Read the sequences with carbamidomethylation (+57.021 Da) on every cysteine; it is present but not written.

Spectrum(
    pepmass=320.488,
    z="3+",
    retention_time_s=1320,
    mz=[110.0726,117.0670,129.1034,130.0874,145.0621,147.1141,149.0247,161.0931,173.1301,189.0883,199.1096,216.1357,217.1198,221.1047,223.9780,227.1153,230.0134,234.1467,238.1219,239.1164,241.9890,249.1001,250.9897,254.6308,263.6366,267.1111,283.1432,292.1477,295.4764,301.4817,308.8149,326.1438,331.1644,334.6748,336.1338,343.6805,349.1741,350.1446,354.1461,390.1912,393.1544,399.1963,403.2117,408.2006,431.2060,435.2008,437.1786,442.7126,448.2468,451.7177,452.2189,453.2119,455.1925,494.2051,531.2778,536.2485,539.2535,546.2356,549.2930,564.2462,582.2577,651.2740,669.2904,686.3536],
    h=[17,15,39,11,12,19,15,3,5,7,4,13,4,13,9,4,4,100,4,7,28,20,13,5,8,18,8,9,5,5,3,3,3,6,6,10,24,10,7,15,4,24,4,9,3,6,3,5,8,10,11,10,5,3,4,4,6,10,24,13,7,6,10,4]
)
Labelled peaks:
y1 +K 147.1141
y2 +S 234.1467
y3 +D 349.1741
y4 +V 448.2468
y5 +T 549.2930
y6 +H 686.3536
y6^2+ 343.6805
y7^2+ +E 408.2006
y8^2+ +S 451.7177
y8^3+ 301.4817
b2 +GS 145.0621
y1-H2O 129.1034
y1-NH3 130.0874
y2-H2O 216.1357
y2-NH3 217.1198
y3-H2O 331.1644
y5-H2O 531.2778
y6-H2O^2+ 334.6748
y7-H2O^2+ 399.1963
y8-H2O^2+ 442.7126
b4-H2O 393.1544
b5-H2O 494.2051
a2 117.0670
internal-HT-H2O 221.1047
internal-HT 239.1164
internal-EH-H2O 249.1001
internal-EH 267.1111
internal-SEH-H2O 336.1338
internal-SEH 354.1461
internal-HTVD 453.2119
internal-SEHT 455.1925
imm H 110.0726
Interpretation: GSEHTVDSK
Assignment confidence: very strong, 99%
PTMs: none; Chemical formula: C38H62N12O17; Bond coverage: 8 of 8; Protein match: Carbonic anhydrase 5B, mitochondrial (CA5B, Q9Y2D0); Species: Homo sapiens

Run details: The biological material was derived from Homo sapiens. Dissociation method: HCD.